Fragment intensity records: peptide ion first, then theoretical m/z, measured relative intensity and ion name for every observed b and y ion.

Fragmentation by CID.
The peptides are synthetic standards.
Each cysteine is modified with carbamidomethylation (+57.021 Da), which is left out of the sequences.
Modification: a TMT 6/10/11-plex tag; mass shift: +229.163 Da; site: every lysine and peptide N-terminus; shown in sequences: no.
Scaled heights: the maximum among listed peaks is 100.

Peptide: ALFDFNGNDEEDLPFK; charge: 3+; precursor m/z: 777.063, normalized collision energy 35
301.2073	1	b(1)
310.7021	11	y(3)²⁺
367.2441	1	y(4)²⁺
376.2757	5	y(1)
414.2914	3	b(2)
489.2789	2	y(6)²⁺
523.3442	5	y(2)
561.3598	7	b(3)
620.3969	100	y(3)
668.3351	4	y(9)²⁺
676.3867	9	b(4)
733.4810	5	y(4)
823.4551	10	b(5)
848.5079	4	y(5)
937.4981	7	b(6)
977.5505	3	y(6)
994.5195	2	b(7)
1108.5625	4	b(8)
1223.5895	2	b(9)
1352.6320	1	b(10)
1596.7015	5	b(12)
1709.7856	4	b(13)

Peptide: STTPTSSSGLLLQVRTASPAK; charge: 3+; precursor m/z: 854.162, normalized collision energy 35
316.2025	1	y(4)²⁺
317.2022	7	b(1)
376.2757	14	y(1)
418.2499	9	b(2)
447.3128	4	y(2)
480.2954	3	y(7)²⁺
519.2976	21	b(3)
529.8296	3	y(8)²⁺
544.3656	20	y(3)
593.8589	3	y(9)²⁺
616.3503	1	b(4)
631.3976	17	y(4)
650.4009	5	y(10)²⁺
702.4348	9	y(5)
706.9430	4	y(11)²⁺
717.3980	7	b(5)
763.4850	4	y(12)²⁺
791.9957	10	y(13)²⁺
803.4824	18	y(6)
804.4301	13	b(6)
835.5117	10	y(14)²⁺
879.0278	5	y(15)²⁺
879.5016	9	b(15)²⁺
891.4621	4	b(7)
922.5438	12	y(16)²⁺
930.0254	3	b(16)²⁺
959.5836	4	y(7)
965.5439	7	b(17)²⁺
973.0676	4	y(17)²⁺
978.4941	4	b(8)
1009.0600	7	b(18)²⁺
1021.5940	100	y(18)²⁺
1035.5156	9	b(9)
1057.5864	3	b(19)²⁺
1058.6520	6	y(8)
1072.1178	11	y(19)²⁺
1093.1050	8	b(20)²⁺
1122.6417	24	y(20)²⁺
1148.5996	9	b(10)
1186.7106	5	y(9)
1261.6837	5	b(11)
1299.7946	4	y(10)
1374.7678	5	b(12)
1412.8787	3	y(11)
1502.8263	2	b(13)

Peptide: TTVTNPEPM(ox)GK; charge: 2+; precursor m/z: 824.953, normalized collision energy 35
432.2656	20	b(2)
433.2972	10	y(2)
531.3340	30	b(3)
632.3817	30	b(4)
677.3854	60	y(4)
746.4246	100	b(5)
903.4807	70	y(6)
972.5200	80	b(7)
1017.5236	20	y(7)
1118.5713	30	y(8)

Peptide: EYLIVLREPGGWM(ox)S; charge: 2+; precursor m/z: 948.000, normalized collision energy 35
359.2128	25	b(1)
522.2761	50	b(2)
635.3602	75	b(3)
650.2603	75	y(6)
748.4443	100	b(4)
821.9614	75	b(12)²⁺
847.5127	100	b(5)
895.4791	100	b(13)²⁺
960.5967	25	b(6)
1048.4880	50	y(9)
1116.6979	50	b(7)
1147.5564	75	y(10)
1245.7405	100	b(8)
1260.6405	50	y(11)
1536.7880	25	y(13)

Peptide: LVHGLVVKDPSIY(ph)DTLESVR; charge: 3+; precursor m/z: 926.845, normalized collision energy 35
343.2543	4	b(1)
361.2194	1	y(3)
375.2472	1	b(5)²⁺
442.3227	4	b(2)
490.2620	1	y(4)
579.3816	2	b(3)
603.3461	1	y(5)
631.7869	2	y(10)²⁺
636.4031	2	b(4)
652.9446	5	b(8)²⁺
680.3132	1	y(11)²⁺
704.3937	6	y(6)
710.4580	100	b(9)²⁺
737.8267	2	y(12)²⁺
749.4871	4	b(5)
758.9844	1	b(10)²⁺
802.5004	2	b(11)²⁺
819.4207	3	y(7)
848.5555	5	b(6)
859.0425	4	b(12)²⁺
916.4556	2	y(13)²⁺
947.6240	2	b(7)
965.9899	2	y(14)²⁺
980.5573	1	b(13)²⁺
1015.5240	2	y(15)²⁺
1038.0708	5	b(14)²⁺
1062.4503	2	y(8)
1072.0660	1	y(16)²⁺
1088.5946	1	b(15)²⁺
1100.5768	3	y(17)²⁺
1145.1366	1	b(16)²⁺
1169.1063	2	y(18)²⁺
1209.6580	3	b(17)²⁺
1218.6405	2	y(19)²⁺
1262.5664	4	y(10)
1302.7081	2	b(19)²⁺
1304.8818	1	b(8)
1359.6191	28	y(11)
1419.9088	2	b(9)
1474.6461	1	y(12)